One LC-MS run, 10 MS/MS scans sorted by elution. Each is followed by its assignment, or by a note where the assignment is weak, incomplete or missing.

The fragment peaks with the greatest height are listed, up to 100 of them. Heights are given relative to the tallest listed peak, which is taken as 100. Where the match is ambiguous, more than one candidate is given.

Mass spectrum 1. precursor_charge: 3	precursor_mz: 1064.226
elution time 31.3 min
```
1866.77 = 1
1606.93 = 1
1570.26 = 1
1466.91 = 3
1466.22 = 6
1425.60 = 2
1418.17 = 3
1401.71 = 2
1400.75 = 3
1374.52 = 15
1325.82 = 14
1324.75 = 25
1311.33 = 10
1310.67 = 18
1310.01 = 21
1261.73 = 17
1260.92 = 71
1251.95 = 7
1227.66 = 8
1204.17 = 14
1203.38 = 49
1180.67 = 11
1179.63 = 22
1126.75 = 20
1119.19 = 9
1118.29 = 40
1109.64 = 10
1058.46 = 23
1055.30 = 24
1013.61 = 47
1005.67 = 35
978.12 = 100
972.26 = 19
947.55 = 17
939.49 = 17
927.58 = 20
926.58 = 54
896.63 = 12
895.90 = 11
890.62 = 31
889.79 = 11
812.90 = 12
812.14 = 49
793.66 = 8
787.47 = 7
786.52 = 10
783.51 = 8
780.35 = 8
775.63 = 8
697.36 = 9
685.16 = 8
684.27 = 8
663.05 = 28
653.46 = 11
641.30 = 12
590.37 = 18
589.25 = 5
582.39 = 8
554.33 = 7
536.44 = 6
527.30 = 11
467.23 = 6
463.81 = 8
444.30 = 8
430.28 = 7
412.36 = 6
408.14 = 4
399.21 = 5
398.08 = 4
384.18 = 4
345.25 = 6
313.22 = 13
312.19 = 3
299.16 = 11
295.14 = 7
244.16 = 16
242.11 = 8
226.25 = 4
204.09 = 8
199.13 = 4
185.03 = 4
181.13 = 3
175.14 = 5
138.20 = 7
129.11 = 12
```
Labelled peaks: 244.16 (y2 +PK), 345.25 (y3 +T), 641.30 (y6 +PAK), 926.58 (y9 +PST), 463.81 (y9²⁺), 1013.61 (y10 +S), 1126.75 (y11 +L), 1227.66 (y12 +T), 1324.75 (y13 +P), 663.05 (y13²⁺), 812.14 (y16²⁺ +PSN), 895.90 (y18²⁺ +PA), 1118.29 (y23²⁺), 783.51 (y24³⁺ +I), 1203.38 (y25²⁺ +G), 1260.92 (y26²⁺ +N[+0.9840]), 1310.01 (y27²⁺ +V), 1374.52 (y28²⁺ +Q), 1466.22 (y30²⁺ +PS), 978.12 (y30³⁺), 444.30 (b5), 786.52 (b8 +QVN[+0.9840]), 1400.75 (b15), 129.11 (y1-H2O), 226.25 (y2-H2O), 527.30 (y5-NH3), 1005.67 (y31-H2O³⁺), 242.11 (b3-H2O), 554.33 (b6-H2O), 653.46 (b7-H2O), 939.49 (b10-NH3 or y19²⁺), 1109.64 (y11-NH3 or y23-NH3²⁺), 1058.46 (p-H2O³⁺), 927.58 (y9 isotope), 1325.82 (y13 isotope), 1401.71 (b15 isotope)
Peptide call: ASTPSQVN[+0.9840]GITGAKSPAPSNPTLSPSTPAKTPK
Probability correct: 0.98
Mods: deamidation on N8
Elemental formula: C137H228N38O49

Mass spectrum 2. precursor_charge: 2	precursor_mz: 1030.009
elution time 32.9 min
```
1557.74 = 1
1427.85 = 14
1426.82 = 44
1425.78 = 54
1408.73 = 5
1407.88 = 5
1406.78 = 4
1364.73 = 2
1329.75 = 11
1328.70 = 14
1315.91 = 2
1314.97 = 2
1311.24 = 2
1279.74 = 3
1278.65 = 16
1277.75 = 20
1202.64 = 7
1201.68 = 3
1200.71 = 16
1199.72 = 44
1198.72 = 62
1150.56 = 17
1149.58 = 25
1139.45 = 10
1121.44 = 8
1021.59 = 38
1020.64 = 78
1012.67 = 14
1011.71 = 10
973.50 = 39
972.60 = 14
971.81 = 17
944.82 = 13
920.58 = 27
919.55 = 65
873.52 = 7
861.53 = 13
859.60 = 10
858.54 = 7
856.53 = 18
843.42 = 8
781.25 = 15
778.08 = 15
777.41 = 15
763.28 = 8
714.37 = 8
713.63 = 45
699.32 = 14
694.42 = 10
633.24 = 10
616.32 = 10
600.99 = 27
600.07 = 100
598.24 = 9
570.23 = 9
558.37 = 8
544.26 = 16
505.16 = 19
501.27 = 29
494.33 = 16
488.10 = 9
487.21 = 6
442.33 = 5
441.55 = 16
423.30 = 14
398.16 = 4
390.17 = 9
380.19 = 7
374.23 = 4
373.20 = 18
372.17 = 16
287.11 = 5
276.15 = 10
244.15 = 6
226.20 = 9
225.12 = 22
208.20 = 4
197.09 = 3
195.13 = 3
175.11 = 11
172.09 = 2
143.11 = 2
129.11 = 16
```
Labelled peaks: 175.11 (y1 +R), 373.20 (y3 +PT), 501.27 (y4 +K), 558.37 (y5 +G), 856.53 (y8 +AQV), 1328.70 (y12), 1425.78 (y13 +P), 713.63 (y13²⁺), 777.41 (y14²⁺ +K), 390.17 (b4), 505.16 (b5 +D), 633.24 (b6 +K), 544.26 (b10²⁺), 1202.64 (b11 +D), 1557.74 (b15), 843.42 (b16²⁺ +K), 1407.88 (y13-H2O), 1408.73 (y13-NH3), 372.17 (b4-H2O), 487.21 (b5-H2O), 488.10 (b5-NH3), 276.15 (y2 or b3), 616.32 (y11²⁺ or b6-NH3), 1020.64 (p-H2O²⁺), 374.23 (y3 isotope), 1329.75 (y12 isotope), 1426.82 (y13 isotope)
Peptide call: DCGNDKPPLFDAQVGKPTR via the M+1 peak
Probability correct: 0.99
Mods: none
Elemental formula: C88H140N26O29S

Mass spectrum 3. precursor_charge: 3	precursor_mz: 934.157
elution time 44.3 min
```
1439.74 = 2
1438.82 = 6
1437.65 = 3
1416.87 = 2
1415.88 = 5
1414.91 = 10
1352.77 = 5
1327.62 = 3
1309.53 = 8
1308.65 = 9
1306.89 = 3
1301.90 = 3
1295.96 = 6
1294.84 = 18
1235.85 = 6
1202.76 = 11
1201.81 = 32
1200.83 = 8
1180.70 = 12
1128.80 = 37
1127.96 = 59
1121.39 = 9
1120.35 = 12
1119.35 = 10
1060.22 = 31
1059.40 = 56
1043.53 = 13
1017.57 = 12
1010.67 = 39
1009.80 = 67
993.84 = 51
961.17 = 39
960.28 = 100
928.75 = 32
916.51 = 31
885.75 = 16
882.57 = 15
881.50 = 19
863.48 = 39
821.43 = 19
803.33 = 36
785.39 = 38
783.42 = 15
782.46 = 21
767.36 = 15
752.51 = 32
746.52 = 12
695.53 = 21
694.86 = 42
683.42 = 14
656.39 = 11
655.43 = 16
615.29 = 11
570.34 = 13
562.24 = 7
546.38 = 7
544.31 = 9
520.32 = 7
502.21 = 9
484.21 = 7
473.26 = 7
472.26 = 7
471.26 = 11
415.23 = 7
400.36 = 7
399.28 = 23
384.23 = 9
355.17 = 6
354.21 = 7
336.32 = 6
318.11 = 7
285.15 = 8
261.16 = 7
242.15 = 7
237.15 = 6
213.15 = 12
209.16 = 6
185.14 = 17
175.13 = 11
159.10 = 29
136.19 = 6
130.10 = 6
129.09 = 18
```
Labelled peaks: 1017.57 (y8), 1180.70 (y9 +Y), 1308.65 (y10 +Q), 1437.65 (y11 +E), 960.28 (y16²⁺), 1009.80 (y17²⁺ +V), 1059.40 (y18²⁺ +V), 1127.96 (y19²⁺ +H), 752.51 (y19³⁺), 1201.81 (y20²⁺ +F), 1294.84 (y21²⁺ +W), 213.15 (b2 +VI), 399.28 (b3 +W), 546.38 (b4 +F), 683.42 (b5 +H), 782.46 (b6 +V), 881.50 (b7 +V), 1235.85 (b11), 1327.62 (b22²⁺), 885.75 (b22³⁺), 129.09 (y1-H2O), 415.23 (y3-NH3), 185.14 (a2), 863.48 (y21³⁺ or b7-H2O), 136.19 (imm Y), 159.10 (imm W), 400.36 (b3 isotope), 1309.53 (y10 isotope)
Peptide call: VIWFHVVPAAN[+0.9840]KEQYEQLSQREK
Probability correct: 0.75
Could also be: VIWFHVVPAANKEQ[+0.9840]YEQLSQREK (0.10); VIWFHVVPAANKEQYEQLSQREK via the M+1 peak (0.05)

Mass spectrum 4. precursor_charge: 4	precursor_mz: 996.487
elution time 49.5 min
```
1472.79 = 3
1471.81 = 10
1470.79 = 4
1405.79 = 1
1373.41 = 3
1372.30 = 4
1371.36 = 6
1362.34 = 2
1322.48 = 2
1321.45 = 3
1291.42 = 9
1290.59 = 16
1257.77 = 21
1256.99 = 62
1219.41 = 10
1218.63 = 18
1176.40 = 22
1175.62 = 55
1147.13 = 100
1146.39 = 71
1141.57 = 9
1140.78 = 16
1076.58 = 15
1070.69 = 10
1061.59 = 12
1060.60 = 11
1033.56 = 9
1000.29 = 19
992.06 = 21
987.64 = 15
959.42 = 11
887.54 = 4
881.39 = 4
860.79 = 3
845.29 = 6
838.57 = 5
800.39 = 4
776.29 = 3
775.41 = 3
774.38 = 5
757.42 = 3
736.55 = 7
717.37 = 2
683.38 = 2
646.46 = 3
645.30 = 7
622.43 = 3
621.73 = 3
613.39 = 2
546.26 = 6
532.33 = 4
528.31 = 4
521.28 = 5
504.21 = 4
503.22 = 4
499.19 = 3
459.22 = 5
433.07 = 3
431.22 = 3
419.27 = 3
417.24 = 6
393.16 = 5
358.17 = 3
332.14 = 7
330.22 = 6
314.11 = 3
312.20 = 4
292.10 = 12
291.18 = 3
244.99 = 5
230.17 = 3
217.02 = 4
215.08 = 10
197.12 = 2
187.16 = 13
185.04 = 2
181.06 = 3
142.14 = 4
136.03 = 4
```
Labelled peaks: 417.24 (y3 +QNR), 532.33 (y4 +D), 645.30 (y5 +I), 774.38 (y6 +E), 845.29 (y7 +A), 959.42 (y8 +N), 1000.29 (y18²⁺), 1033.56 (y28³⁺), 1076.58 (y29³⁺ +Q), 1146.39 (y31³⁺ +PI), 1175.62 (y32³⁺ +S), 1218.63 (y33³⁺ +E), 1290.59 (y35³⁺ +TD), 215.08 (b2 +LT), 330.22 (b3 +D), 459.22 (b4 +E), 546.26 (b5 +S), 1470.79 (b13), 757.42 (y6-NH3), 197.12 (b2-H2O), 312.20 (b3-H2O), 528.31 (b5-H2O), 187.16 (a2), 1256.99 (y23²⁺ or y34³⁺), 992.06 (p-H2O⁴⁺), 646.46 (y5 isotope), 775.41 (y6 isotope)
Peptide call: LTDESPIQENLTEKGNTLPERTSGEPSVNAEIDQNR via the M+1 peak
Probability correct: 0.45
Could also be: LTDESPIQENLTEKGNTLPER[+0.9840]TSGEPSVNAEIDQNR (0.20); LTDESPIQENLTEKGN[+0.9840]TLPERTSGEPSVNAEIDQNR (0.10)

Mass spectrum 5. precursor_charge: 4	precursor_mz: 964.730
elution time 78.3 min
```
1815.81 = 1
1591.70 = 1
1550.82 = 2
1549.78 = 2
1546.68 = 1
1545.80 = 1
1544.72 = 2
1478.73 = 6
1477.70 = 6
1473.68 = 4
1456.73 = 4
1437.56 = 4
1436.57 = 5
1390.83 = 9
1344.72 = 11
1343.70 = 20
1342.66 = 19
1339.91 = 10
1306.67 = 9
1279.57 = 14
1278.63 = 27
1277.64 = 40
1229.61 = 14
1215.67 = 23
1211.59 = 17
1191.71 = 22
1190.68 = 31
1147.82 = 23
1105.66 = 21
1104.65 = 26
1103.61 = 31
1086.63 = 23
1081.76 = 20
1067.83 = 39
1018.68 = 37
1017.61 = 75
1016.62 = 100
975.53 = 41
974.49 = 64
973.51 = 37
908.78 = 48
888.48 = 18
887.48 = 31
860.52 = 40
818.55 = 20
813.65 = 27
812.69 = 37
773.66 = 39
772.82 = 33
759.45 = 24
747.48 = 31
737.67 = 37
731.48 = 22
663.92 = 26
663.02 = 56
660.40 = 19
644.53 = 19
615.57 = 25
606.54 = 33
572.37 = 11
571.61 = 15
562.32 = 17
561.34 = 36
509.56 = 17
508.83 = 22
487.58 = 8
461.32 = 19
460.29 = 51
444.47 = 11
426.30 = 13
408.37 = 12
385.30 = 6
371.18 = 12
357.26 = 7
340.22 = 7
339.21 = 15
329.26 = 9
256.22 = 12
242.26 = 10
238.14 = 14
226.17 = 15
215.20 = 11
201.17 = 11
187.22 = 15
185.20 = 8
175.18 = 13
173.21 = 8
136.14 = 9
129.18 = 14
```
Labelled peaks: 175.18 (y1 +R), 460.29 (y4 +PST), 561.34 (y5 +T), 660.40 (y6 +V), 747.48 (y7 +S), 818.55 (y8 +A), 1016.62 (y10 +PT), 508.83 (y10²⁺), 1103.61 (y11 +S), 1190.68 (y12 +S), 1277.64 (y13 +S), 1390.83 (y14 +L), 1477.70 (y15 +S), 908.78 (y18²⁺ +PQL), 1081.76 (y22²⁺), 385.30 (b3 +RDI), 759.45 (b7), 887.48 (b9 +GA), 444.47 (b9²⁺), 974.49 (b10 +S), 1229.61 (b13 +PAS), 615.57 (b13²⁺), 1342.66 (b14 +L), 1473.68 (b15 +M), 737.67 (b15²⁺), 1544.72 (b16 +A), 772.82 (b16²⁺), 1067.83 (b22²⁺), 173.21 (y3-H2O²⁺), 1086.63 (y11-NH3), 1211.59 (b13-H2O), 1456.73 (b15-NH3), 129.18 (a1), 357.26 (a3), 461.32 (y4 isotope), 562.32 (y5 isotope), 888.48 (b9 isotope), 975.53 (b10 isotope), 1017.61 (y10 isotope), 1104.65 (y11 isotope), 1191.71 (y12 isotope), 1278.63 (y13 isotope), 1478.73 (y15 isotope), 1545.80 (b16 isotope)
Peptide call: RDISASEGASPASLMAM[+15.9949]GTTSPQLSLSSSPTASVTPSTR via the M+3 peak
Probability correct: 0.85
Mods: oxidation on M17
Elemental formula: C157H266N46O62S2

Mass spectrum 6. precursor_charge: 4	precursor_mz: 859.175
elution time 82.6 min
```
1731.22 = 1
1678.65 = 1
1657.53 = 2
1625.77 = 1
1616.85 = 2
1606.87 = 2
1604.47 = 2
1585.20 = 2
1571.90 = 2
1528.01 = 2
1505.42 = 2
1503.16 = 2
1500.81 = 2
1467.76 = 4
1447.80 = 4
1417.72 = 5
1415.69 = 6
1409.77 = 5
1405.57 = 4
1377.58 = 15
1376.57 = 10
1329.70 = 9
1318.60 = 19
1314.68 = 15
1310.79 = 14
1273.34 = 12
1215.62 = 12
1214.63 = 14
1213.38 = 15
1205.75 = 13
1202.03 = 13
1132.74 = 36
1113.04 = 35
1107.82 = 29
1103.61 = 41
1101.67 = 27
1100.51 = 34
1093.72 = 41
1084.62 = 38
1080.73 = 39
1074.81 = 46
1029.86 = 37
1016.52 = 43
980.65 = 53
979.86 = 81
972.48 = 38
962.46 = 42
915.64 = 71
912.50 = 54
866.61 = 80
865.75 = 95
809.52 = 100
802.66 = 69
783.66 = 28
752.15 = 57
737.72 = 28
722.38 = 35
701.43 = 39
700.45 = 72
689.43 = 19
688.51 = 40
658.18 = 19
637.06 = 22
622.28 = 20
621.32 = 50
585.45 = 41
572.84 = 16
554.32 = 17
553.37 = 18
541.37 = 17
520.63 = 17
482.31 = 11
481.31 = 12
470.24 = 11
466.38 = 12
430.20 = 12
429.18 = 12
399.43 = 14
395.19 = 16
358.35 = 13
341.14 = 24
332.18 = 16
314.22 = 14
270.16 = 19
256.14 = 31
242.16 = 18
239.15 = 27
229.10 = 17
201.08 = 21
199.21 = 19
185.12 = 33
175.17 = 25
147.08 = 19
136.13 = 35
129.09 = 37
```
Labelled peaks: 175.17 (y1 +R), 395.19 (y3 +GY), 621.32 (y5 +PE), 722.38 (y6 +T), 430.20 (y7²⁺ +H), 972.48 (y8 +L), 1100.51 (y9 +Q), 1314.68 (y11 +TL), 658.18 (y11²⁺), 1415.69 (y12 +T), 752.15 (y13²⁺ +S), 809.52 (y14²⁺ +N[+0.9840]), 865.75 (y15²⁺ +I), 915.64 (y16²⁺ +V), 979.86 (y17²⁺ +E), 1029.86 (y18²⁺ +V), 1132.74 (y20²⁺ +CC), 1318.60 (y23²⁺ +DQE), 256.14 (b2 +VR), 466.38 (b4 +PL), 553.37 (b5 +S), 700.45 (b6 +F), 399.43 (b7²⁺ +P), 912.50 (b8 +D), 585.45 (b10²⁺ +QE), 637.06 (b11²⁺ +C), 688.51 (b12²⁺ +C), 737.72 (b13²⁺ +V), 802.66 (b14²⁺ +E), 239.15 (b2-NH3), 136.13 (imm Y), 622.28 (y5 isotope), 701.43 (b6 isotope), 1101.67 (y9 isotope)
Peptide call: VRPLSFPDQECCVEVIN[+0.9840]STTLQLHTPEGYR via the M+1 peak
Probability correct: 0.70
Could also be: VRPLSFPDQECCVEVINSTTLQLHTPEGYR via the M+2 peak (0.15)

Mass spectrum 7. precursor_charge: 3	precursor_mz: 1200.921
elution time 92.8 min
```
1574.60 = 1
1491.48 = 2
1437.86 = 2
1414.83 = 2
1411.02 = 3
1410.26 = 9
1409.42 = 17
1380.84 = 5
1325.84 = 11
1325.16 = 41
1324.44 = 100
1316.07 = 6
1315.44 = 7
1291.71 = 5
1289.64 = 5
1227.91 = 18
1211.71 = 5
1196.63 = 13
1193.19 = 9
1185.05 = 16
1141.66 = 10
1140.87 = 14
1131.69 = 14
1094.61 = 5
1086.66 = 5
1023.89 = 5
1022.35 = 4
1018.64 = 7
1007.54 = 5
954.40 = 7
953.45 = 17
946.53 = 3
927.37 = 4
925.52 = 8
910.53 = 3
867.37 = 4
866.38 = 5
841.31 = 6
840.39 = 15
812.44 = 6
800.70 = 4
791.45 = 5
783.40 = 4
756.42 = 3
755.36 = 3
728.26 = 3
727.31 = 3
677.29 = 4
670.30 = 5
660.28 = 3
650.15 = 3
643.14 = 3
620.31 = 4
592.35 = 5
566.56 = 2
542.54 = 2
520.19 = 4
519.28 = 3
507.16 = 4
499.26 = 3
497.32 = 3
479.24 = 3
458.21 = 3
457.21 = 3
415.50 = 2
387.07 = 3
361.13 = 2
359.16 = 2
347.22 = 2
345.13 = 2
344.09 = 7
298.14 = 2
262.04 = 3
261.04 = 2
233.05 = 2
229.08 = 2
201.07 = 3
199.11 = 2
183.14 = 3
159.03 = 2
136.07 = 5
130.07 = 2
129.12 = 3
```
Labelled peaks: 347.22 (y3 +VTK), 519.28 (y5 +GD), 866.38 (y8 +PYS), 1094.61 (y10 +NN), 1324.44 (y26²⁺), 1380.84 (y27²⁺ +I), 1409.42 (y28²⁺ +G), 457.21 (b4), 620.31 (b5 +Y), 783.40 (b6 +Y), 840.39 (b7 +G), 953.45 (b8 +I), 1018.64 (b19²⁺), 129.12 (y1-H2O), 1193.19 (y24-H2O²⁺), 183.14 (a2), 136.07 (imm Y), 841.31 (b7 isotope), 954.40 (b8 isotope)
Peptide call: LPMDYYGIPFAAPTALASRDGNLANNPYSGDVTK via the M+1 peak
Probability correct: 0.45
Could also be: LPMDYYGIPFAAPTALASRDGN[+0.9840]LANNPYSGDVTK (0.30)

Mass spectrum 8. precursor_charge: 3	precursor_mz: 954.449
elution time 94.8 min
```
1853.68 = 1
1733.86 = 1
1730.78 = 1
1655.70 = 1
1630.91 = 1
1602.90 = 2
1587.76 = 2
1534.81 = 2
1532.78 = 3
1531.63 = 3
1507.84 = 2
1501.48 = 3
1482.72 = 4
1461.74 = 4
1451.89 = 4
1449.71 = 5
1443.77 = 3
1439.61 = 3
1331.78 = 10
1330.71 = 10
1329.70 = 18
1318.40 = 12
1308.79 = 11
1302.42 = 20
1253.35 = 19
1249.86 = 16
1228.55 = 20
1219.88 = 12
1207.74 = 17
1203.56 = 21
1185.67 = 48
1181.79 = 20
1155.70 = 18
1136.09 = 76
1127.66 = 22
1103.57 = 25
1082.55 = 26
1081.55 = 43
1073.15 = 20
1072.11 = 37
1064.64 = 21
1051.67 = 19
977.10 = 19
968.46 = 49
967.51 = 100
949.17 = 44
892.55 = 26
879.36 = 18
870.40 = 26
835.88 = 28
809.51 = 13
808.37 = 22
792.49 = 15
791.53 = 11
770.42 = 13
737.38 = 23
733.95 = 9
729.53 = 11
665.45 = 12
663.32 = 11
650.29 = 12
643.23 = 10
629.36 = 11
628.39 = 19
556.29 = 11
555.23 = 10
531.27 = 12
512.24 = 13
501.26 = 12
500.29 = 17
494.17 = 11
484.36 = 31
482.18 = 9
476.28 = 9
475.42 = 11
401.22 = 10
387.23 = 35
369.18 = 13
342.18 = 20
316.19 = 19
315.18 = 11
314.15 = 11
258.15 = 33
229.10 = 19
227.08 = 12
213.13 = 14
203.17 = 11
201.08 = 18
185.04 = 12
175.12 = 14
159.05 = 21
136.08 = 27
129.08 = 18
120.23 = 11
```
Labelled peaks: 870.40 (y8), 967.51 (y9 +P), 484.36 (y9²⁺), 1081.55 (y10 +N), 1228.55 (y11 +F), 1329.70 (y12 +T), 1602.90 (y15 +AAM), 1733.86 (y16 +M), 1302.42 (y23²⁺), 159.05 (b2 +SA), 258.15 (b3 +V), 387.23 (b4 +E), 500.29 (b5 +L), 1127.66 (b10), 129.08 (y1-H2O), 1443.77 (y13-NH3), 369.18 (b4-H2O), 665.45 (y12²⁺ or b12²⁺), 120.23 (imm F), 136.08 (imm Y), 968.46 (y9 isotope), 1082.55 (y10 isotope), 1330.71 (y12 isotope)
Peptide call: SAVELFETYSMAAMTFNPPVESSHSK via the M+1 peak
Probability correct: 0.90
Mods: none
Elemental formula: C126H190N30O42S2

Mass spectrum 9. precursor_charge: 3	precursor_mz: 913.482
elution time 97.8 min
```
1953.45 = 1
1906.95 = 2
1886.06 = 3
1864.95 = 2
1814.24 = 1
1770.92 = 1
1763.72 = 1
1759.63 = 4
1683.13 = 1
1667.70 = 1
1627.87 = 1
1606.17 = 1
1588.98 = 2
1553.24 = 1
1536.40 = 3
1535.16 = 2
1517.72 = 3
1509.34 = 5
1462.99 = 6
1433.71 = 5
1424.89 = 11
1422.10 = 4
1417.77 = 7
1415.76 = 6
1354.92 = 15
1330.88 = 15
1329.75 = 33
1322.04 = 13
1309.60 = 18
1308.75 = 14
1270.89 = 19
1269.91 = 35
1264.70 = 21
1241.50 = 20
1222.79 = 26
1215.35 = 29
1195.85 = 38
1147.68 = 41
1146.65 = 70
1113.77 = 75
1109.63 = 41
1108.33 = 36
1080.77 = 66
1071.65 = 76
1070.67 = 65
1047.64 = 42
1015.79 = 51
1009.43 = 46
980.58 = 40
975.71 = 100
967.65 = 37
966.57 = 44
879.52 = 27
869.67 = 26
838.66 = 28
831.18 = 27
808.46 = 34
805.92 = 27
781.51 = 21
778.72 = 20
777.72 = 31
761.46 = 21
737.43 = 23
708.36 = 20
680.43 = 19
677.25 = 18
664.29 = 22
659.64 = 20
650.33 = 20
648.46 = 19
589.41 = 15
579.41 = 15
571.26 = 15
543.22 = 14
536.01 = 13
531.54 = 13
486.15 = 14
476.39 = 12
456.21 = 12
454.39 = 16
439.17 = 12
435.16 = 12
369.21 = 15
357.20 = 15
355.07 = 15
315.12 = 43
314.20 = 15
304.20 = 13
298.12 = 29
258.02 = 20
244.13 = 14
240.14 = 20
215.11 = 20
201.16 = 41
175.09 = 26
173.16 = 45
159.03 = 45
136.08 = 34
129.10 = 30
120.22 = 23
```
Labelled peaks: 175.09 (y1 +R), 304.20 (y2 +E), 648.46 (y5 +SKE), 761.46 (y6 +I), 1070.67 (y9 +PLV), 536.01 (y9²⁺), 1415.76 (y12 +TML), 1015.79 (y18²⁺), 1108.33 (y19²⁺ +W), 1195.85 (y21²⁺ +SS), 879.52 (y23³⁺ +VF), 201.16 (b2 +TV), 435.16 (b4 +FS), 777.72 (b14²⁺), 1667.70 (b15 +L), 543.22 (y4-H2O), 173.16 (a2), 680.43 (a6), 708.36 (b6 or y12²⁺), 120.22 (imm F), 159.03 (imm W)
Peptide call: TVFSSWVQQSATTMLPLVISKEER via the M+1 peak
Probability correct: 0.85
Mods: none
Elemental formula: C122H197N31O38S

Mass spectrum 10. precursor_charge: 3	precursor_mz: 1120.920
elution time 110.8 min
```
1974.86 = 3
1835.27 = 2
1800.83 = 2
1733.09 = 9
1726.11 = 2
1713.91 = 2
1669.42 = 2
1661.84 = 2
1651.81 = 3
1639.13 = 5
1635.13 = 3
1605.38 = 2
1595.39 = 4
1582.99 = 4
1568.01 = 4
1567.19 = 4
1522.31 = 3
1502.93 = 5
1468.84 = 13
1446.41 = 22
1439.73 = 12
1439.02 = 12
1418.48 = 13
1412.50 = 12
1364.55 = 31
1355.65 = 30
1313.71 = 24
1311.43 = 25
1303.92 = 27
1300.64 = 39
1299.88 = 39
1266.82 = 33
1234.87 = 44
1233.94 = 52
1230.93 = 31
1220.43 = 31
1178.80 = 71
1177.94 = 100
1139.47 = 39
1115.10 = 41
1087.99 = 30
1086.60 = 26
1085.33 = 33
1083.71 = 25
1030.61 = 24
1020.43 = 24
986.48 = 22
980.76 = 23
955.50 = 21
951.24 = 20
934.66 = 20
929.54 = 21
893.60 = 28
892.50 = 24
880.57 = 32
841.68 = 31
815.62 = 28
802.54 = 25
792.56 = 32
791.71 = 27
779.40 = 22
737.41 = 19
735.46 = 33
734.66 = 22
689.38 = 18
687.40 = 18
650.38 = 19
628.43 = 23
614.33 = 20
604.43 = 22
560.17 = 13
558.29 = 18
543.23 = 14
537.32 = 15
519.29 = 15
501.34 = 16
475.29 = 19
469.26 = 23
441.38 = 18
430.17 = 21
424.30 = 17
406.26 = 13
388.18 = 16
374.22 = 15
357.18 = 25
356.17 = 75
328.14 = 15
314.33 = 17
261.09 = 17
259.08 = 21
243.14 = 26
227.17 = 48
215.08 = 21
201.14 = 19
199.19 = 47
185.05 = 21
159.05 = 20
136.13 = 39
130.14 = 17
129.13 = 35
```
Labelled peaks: 501.34 (y4), 558.29 (y5 +G), 687.40 (y6 +E), 815.62 (y7 +K), 1468.84 (y13), 1582.99 (y14 +N), 841.68 (y15²⁺ +V), 955.50 (y17²⁺ +DI), 1020.43 (y18²⁺ +E), 1177.94 (y21²⁺ +GEE), 1233.94 (y22²⁺ +L), 1299.88 (y23²⁺ +M), 1364.55 (y24²⁺ +E), 1567.19 (y27²⁺ +EIY), 227.17 (b2 +LL), 356.17 (b3 +E), 469.26 (b4 +I), 892.50 (b7 +YEM), 129.13 (y1-H2O), 243.14 (y2-NH3), 614.33 (b5-H2O), 199.19 (a2), 328.14 (a3), 441.38 (a4), 604.43 (a5), 136.13 (imm Y), 357.18 (b3 isotope)
Peptide call: LLEIYEMLGEEEDIVNPSNELIKEGQILK via the M+2 peak
Probability correct: 0.85
Could also be: LLEIYEMLGEEEDIVN[+0.9840]PSNELIKEGQILK via the M+1 peak (0.10)
Mods: none
Elemental formula: C149H244N34O51S

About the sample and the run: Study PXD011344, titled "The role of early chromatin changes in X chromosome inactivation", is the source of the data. Sample from Mus musculus. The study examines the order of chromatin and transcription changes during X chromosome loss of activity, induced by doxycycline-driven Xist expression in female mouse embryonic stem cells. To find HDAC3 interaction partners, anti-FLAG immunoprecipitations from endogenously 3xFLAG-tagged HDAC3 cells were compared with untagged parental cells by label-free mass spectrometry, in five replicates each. Sample conditions: strain: TX1072 female embryonic stem cell line or derived clone; material: embryonic stem cell nuclear extract; extract: anti-FLAG immunoprecipitation, on-bead digest. Protease for the digest: trypsin. Acquisition details: instrument Orbitrap Fusion, fragmentation HCD. Fragments were measured at unit resolution, so match them within 0.5 m/z.